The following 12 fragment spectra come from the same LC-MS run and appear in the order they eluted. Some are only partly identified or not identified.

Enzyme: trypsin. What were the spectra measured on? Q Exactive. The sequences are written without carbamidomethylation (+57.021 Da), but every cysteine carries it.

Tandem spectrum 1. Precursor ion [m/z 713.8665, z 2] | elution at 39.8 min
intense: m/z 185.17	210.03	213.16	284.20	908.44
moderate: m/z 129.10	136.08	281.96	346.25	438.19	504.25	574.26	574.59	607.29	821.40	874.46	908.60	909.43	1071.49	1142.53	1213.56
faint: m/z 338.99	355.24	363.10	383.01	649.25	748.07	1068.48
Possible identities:
* LVAAYSASDSDKAK as its M+1 isotope [strong]
Matched intensity: 60% | Bonds covered: 6 of 13 | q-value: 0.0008 | Order taken from the database: L1-V2, A7-D11, K12-K14
Fragment annotation:
129.10 → y1-H2O
136.08 → imm Y
185.17 → a2
213.16 → b2
284.20 → b3
346.25 → y3
355.24 → b4
607.29 → y12^2
821.40 → y8
908.44 → y9
1071.49 → y10
1142.53 → y11
1213.56 → y12

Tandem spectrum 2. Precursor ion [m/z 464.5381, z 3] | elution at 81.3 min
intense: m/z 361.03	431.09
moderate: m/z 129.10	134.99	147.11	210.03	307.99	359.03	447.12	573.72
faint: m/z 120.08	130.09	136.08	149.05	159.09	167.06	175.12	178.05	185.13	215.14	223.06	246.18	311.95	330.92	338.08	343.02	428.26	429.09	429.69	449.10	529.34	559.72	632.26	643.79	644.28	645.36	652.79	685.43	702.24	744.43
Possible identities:
* SGINEYIDSEVK plus a calcium ion in place of two protons (+37.947 Da), site not determined [weak]
Fragment annotation:
129.10 → y1-H2O
130.09 → y1-NH3
136.08 → imm Y
147.11 → y1
246.18 → y2
643.79 → y11-H2O^2
644.28 → y11-NH3^2
652.79 → y11^2
702.24 → b6

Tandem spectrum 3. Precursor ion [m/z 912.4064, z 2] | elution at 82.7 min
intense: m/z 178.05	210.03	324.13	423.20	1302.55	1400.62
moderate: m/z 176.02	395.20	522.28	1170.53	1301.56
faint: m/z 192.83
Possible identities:
* EGHVVMAAYANMSDEAK as its M+1 isotope [strong]
Matched intensity: 65% | Bonds covered: 4 of 16 | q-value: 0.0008 | Order taken from the database: E1-H3, A7-K17
Fragment annotation:
324.13 → b3
395.20 → a4
423.20 → b4
522.28 → b5
1170.53 → y11
1301.56 → y12
1302.55 → y12 M+1
1400.62 → y13

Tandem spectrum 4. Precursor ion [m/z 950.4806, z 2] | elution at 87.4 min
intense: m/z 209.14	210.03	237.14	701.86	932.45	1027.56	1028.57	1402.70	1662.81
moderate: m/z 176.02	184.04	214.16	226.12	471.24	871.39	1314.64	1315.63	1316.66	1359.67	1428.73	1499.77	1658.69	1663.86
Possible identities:
* HVYAIGDDPEAAQLSGVR as its M+2 isotope [weak]
Fragment annotation:
209.14 → a2
237.14 → b2
471.24 → b4
871.39 → b8
1027.56 → y10
1314.64 → y13

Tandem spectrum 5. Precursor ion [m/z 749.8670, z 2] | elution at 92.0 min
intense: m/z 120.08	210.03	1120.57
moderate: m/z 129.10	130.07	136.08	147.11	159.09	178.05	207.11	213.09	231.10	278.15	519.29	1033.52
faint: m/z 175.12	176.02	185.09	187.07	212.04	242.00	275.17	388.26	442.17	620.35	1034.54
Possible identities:
* ETFSGGADLTMLQK as its M+1 isotope [very strong]
Matched intensity: 51% | Bonds covered: 7 of 13 | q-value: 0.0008 | Order taken from the database: E1-T2, S4-L9
Fragment annotation:
120.08 → imm F
129.10 → y1-H2O
147.11 → y1
187.07 → internal AD
213.09 → b2-H2O
231.10 → b2
275.17 → y2
388.26 → y3
519.29 → y4
620.35 → y5
1120.57 → y11

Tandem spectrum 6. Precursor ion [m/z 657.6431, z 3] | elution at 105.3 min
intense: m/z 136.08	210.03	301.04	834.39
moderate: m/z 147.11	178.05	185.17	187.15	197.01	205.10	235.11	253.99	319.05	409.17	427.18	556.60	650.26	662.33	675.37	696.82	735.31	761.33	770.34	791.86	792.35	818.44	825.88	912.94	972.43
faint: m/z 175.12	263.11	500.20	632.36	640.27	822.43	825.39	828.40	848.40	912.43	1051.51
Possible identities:
* FGVPYNPGEANDVALLEK + a calcium ion in place of two protons (+37.947 Da) (site open) [very weak]
Fragment annotation:
136.08 → imm Y
147.11 → y1
205.10 → b2
556.60 → y15^3
825.39 → y7
825.88 → y15-NH3^2
834.39 → y15^2
912.43 → y17^2

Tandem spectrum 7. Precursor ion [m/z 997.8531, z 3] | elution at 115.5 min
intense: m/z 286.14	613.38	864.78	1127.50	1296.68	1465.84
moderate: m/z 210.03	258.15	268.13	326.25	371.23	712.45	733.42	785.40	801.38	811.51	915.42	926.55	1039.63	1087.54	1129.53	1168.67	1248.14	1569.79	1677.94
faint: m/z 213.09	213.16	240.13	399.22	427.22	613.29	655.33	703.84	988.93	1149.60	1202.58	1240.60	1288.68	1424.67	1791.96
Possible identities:
* EGVIPPTINYDNPDPSIELDVVPNVKR as its M+1 isotope [strong]
Matched intensity: 64% | Bonds covered: 12 of 26 | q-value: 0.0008 | Order taken from the database: E1-V3, P6-D11, P13-D14, P15-I17, P23-R27
Fragment annotation:
213.09 → internal PD
213.16 → internal VI
258.15 → a3
268.13 → b3-H2O
286.14 → b3
371.23 → a4
399.22 → b4
427.22 → internal PSIE
613.38 → y5
655.33 → internal PSIELD
712.45 → y6
733.42 → y13^2
811.51 → y7
926.55 → y8
1039.63 → y9
1168.67 → y10
1248.14 → y22^2
1296.68 → y23^2
1465.84 → y13
1677.94 → y15
1791.96 → y16

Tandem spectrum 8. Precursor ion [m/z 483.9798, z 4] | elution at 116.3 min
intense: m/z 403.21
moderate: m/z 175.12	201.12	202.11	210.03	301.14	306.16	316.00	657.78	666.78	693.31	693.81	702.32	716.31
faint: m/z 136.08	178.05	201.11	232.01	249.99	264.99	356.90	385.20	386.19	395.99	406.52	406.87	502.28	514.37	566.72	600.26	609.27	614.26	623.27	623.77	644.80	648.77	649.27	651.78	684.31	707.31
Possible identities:
* DAPWATIDHSLSVVPMR + a calcium ion in place of two protons (+37.947 Da) (site open) [weak]
Fragment annotation:
175.12 → y1
201.12 → internal SL
202.11 → y3^2
306.16 → y2
385.20 → y3-H2O
386.19 → y3-NH3
403.21 → y3
502.28 → y4
566.72 → b10^2
614.26 → b11-H2O^2
623.27 → b11^2
657.78 → b12-H2O^2
666.78 → b12^2
707.31 → b13-H2O^2
716.31 → b13^2

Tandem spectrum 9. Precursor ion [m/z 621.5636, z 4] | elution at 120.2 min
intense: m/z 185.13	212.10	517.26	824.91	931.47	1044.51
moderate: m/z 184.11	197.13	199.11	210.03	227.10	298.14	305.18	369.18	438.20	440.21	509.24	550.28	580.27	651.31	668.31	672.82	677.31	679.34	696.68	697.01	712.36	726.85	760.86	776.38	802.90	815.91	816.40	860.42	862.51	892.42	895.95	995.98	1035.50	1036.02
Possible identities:
* ALPNPEAAAPVVPWFTGPIPDGTK, carrying a potassium ion in place of a proton (+37.956 Da) at an undetermined site [strong]
Fragment annotation:
184.11 → internal PN-CO
185.13 → b2
197.13 → internal PV
199.11 → internal PE-CO
212.10 → internal PN
227.10 → internal PE
298.14 → internal PEA
305.18 → y3
369.18 → internal PEAA
438.20 → internal PNPE
440.21 → internal PEAAA
509.24 → internal PNPEA
580.27 → internal PNPEAA
668.31 → y6
677.31 → y12^2
726.85 → y13^2
776.38 → y14^2
815.91 → y15-H2O^2
816.40 → y15-NH3^2
824.91 → y15^2
860.42 → y16^2
895.95 → y17^2
931.47 → y18^2
995.98 → y19^2
1035.50 → y20-H2O^2
1044.51 → y20^2

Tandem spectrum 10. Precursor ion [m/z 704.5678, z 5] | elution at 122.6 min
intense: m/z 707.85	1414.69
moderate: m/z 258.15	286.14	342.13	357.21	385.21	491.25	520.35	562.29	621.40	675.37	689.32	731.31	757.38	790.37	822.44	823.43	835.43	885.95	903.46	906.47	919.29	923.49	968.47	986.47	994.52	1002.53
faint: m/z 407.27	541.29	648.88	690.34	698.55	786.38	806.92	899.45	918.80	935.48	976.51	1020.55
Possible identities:
* LPPIVTWGSSPEDVVAVTGVVPDAEVIEDENKR as its M+1 isotope [strong]
Matched intensity: 54% | Bonds covered: 12 of 32 | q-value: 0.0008 | Order taken from the database: L1-V5, W7-V14, V15-A16, P22-E25, E28-R33
Fragment annotation:
258.15 → internal VTG
342.13 → internal PED
357.21 → internal VTGV
385.21 → internal DVVA
407.27 → internal PPIV
520.35 → b5
621.40 → b6
707.85 → y12^2
757.38 → y13^2
790.37 → y6
806.92 → y14^2
835.43 → y15^2
885.95 → y16^2
903.46 → y7
935.48 → y17^2
1002.53 → y8
1020.55 → y19^2
1414.69 → y12

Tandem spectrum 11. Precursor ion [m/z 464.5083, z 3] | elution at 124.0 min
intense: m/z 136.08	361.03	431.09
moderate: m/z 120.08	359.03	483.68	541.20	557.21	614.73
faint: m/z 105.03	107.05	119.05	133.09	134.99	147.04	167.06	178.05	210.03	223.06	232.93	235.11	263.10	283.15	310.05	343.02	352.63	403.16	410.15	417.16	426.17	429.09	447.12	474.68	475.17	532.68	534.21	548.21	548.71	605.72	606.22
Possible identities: unknown

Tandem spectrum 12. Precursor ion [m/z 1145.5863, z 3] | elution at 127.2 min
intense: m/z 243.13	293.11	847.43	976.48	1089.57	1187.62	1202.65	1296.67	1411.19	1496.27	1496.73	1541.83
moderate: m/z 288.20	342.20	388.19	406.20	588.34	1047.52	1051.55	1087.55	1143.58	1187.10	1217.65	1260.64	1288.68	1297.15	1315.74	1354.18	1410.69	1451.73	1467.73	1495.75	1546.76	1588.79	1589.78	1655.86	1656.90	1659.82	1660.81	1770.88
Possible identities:
* ELVTGLN(deam)DAFSNAGSVVVAHYAGITVAQMNDLR as its M+1 isotope [weak]
* ELVTGLNDAFSNAGSVVVAHYAGITVAQMNDLR as its M+2 isotope [weak]
Fragment annotation, taking the likeliest candidate:
243.13 → b2
288.20 → y2
342.20 → b3
1047.52 → y9
1143.58 → y22^2
1187.10 → y23^2
1217.65 → y11
1260.64 → y24^2
1288.68 → y12
1411.19 → y27^2
1451.73 → y13
1467.73 → y28^2
1546.76 → y30^2
1588.79 → y14
1659.82 → y15
1660.81 → y15 M+1